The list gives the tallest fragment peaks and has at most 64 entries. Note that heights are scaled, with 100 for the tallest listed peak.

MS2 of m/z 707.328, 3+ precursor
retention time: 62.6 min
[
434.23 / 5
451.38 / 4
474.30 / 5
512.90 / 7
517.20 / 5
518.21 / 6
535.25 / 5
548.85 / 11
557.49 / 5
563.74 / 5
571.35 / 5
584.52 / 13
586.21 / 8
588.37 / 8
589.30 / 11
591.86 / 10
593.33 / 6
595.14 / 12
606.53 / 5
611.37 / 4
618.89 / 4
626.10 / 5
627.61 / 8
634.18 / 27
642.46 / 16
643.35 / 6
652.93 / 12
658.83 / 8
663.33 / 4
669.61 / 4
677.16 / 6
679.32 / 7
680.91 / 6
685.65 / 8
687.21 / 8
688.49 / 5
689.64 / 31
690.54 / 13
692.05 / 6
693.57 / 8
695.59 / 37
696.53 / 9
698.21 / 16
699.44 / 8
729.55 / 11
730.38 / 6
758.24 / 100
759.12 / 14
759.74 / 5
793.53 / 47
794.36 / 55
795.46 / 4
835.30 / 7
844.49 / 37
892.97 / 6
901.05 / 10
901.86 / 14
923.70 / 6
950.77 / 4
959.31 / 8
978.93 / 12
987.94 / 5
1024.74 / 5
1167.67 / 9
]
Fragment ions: 758.24 is y14 2+, 793.53 is y15 2+, 642.46 is y12 2+, 589.30 is b6-NH3, 729.55 is y13 2+, 901.05 is y17 2+, 591.86 is y11 2+, 588.37 is b6-H2O, 586.21 is y5, 518.21 is b5-NH3, 517.20 is b5-H2O, 535.25 is b5, 434.23 is b4, 663.33 is b7
Peptide candidates:
* FGDNTAGC(pam)TSAGPHFNPLSR, 90%
Calculated monoisotopic mass: 2118.9541 Da | Matched intensity: 32% | Bonds covered: 8 of 19 | Source protein: Superoxide dismutase [Cu-Zn] (SOD1, P00441) | Species: Homo sapiens | Observed mass: 2118.962 Da | Cleavage: one end was not made by the enzyme | Residues whose order the peaks leave open: F1-D3, S10-F15, N16-R20

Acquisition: organism=Homo sapiens. Sample conditions: material: neurons. The peptides come from proteins digested with trypsin. Precursors were fragmented using CID; instrument: LTQ Orbitrap Velos. MS2 resolution: low (0.5 m/z tolerance).